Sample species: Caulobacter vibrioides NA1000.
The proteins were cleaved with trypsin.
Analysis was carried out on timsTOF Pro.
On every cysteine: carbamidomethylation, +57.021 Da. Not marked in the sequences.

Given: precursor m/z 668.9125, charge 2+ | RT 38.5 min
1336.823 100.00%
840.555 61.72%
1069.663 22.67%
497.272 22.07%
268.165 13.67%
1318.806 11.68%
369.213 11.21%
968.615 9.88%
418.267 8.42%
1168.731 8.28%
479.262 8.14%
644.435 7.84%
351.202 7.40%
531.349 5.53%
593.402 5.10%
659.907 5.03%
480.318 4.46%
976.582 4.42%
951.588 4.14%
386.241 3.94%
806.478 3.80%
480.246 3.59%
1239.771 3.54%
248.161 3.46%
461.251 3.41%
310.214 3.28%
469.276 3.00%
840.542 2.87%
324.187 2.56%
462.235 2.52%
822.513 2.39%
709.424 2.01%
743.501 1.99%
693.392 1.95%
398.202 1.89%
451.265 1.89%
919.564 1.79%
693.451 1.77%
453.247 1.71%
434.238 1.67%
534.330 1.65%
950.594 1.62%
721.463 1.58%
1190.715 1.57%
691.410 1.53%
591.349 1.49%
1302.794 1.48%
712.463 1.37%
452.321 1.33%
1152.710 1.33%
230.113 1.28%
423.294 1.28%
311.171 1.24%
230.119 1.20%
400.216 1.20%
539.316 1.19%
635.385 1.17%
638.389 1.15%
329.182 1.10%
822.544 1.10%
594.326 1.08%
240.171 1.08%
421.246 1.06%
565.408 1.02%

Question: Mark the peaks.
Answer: 230.113 [TQ internal], 240.171 [a3], 248.161 [y2], 268.165 [b3], 310.214 [PVL internal], 311.171 [VTQ-H2O internal], 329.182 [VTQ internal], 351.202 [b4-H2O], 369.213 [b4], 400.216 [AVTQ internal], 418.267 [y4], 423.294 [PVLL internal], 469.276 [a5], 479.262 [b5-H2O], 480.246 [b5-NH3], 480.318 [PVLLG internal], 497.272 [b5], 531.349 [y5], 593.402 [PVLLGI internal], 594.326 [b6], 644.435 [y6], 659.907 [precursor-H2O++], 693.392 [b7], 743.501 [y7], 806.478 [b8], 822.544 [y8-H2O], 840.555 [y8], 919.564 [b9], 951.588 [y9-NH3], 968.615 [y9], 976.582 [b10], 1069.663 [y10], 1168.731 [y11], 1190.715 [b12], 1239.771 [y12], 1336.823 [precursor]

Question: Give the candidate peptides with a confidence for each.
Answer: PAVTQPVLLGITK (prob. 99%)